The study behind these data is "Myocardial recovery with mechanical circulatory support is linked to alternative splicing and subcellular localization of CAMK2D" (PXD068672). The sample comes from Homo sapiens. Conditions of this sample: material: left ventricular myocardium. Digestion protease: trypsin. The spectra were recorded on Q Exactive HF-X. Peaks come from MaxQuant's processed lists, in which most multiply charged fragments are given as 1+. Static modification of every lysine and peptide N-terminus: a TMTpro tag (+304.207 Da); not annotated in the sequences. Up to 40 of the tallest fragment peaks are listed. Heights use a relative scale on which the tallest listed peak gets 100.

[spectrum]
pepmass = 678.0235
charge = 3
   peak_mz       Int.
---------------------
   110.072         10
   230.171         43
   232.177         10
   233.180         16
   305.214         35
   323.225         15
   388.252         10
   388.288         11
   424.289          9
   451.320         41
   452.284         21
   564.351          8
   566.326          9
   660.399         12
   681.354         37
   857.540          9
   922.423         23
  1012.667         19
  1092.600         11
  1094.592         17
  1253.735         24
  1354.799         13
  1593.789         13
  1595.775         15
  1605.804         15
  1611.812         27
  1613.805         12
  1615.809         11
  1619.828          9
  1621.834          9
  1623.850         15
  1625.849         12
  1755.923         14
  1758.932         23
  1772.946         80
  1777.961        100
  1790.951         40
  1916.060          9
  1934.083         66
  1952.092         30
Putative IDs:
* FNDGS(ph)DEKK (99%)
Molecular formula: C67[13C]21H142N15[15N]6O30P; Monoisotopic mass: 2031.0496 Da; Precursor error: -0.4 ppm; Explained intensity: 25%; Bond coverage: 6 of 8; Source protein: ATP synthase F(1) complex subunit alpha, mitochondrial (ATP5F1A, P25705)
Labelled peaks: 305.214 -> cleaved tag, 424.289 -> a1, 451.320 -> y1, 452.284 -> b1, 564.351 -> y4²⁺, 566.326 -> b2, 681.354 -> b3, 922.423 -> b6-H3PO4, 1012.667 -> y3, 1253.735 -> y6-H3PO4